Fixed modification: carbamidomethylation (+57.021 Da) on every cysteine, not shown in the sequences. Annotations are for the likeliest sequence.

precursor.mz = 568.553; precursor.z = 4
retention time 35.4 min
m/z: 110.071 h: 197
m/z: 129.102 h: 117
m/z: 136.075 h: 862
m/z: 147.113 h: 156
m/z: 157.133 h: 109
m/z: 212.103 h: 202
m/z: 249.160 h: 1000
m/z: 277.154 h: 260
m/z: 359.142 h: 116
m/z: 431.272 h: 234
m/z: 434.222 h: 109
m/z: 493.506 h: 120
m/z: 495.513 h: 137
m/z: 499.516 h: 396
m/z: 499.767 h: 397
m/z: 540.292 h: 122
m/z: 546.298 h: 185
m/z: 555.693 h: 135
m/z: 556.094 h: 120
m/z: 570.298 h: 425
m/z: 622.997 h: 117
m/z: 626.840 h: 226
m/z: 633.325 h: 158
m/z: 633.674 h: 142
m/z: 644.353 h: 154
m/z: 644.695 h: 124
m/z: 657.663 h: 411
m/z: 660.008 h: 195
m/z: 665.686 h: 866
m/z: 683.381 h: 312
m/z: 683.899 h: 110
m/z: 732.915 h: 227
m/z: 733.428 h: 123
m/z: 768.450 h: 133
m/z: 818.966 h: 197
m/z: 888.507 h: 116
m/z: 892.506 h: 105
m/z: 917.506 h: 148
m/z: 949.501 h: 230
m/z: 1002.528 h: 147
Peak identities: 147.11 -> y1+ +K, 431.27 -> y3+ +QR, 546.30 -> y4+ +D, 1002.53 -> y8+, 570.30 -> y9++ +H, 626.84 -> y10++ +L, 683.38 -> y11++ +L, 732.92 -> y12++ +V, 818.97 -> y14++ +TA, 949.50 -> y16++ +NM(+15.99), 665.69 -> y17+++ +P, 499.52 -> y17++++, 277.15 -> b2+ +LY, 129.10 -> y1-H2O+, 249.16 -> a2+, 212.10 -> internal PN, 110.07 -> imm(H), 136.08 -> imm(Y), 499.77 -> y17++++ isotope
Top candidate: LYPNM(+15.99)TAVLLHNTQLDQRK (99%)
Modifications: oxidation on M5 | Monoisotopic mass: 2270.1841 Da | Explained intensity: 69% | Taxon: Homo sapiens | Precursor neutral mass: 2270.183 Da | Residues the ladder does not order: L1-Y2, N4-M5, T6-A7, N12-L15, Q17-R18

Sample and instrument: The analysed material came from Homo sapiens. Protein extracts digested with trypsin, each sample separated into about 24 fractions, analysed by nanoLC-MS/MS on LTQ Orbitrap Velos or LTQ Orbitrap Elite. The protease here was trypsin. Precursor fragmentation: HCD.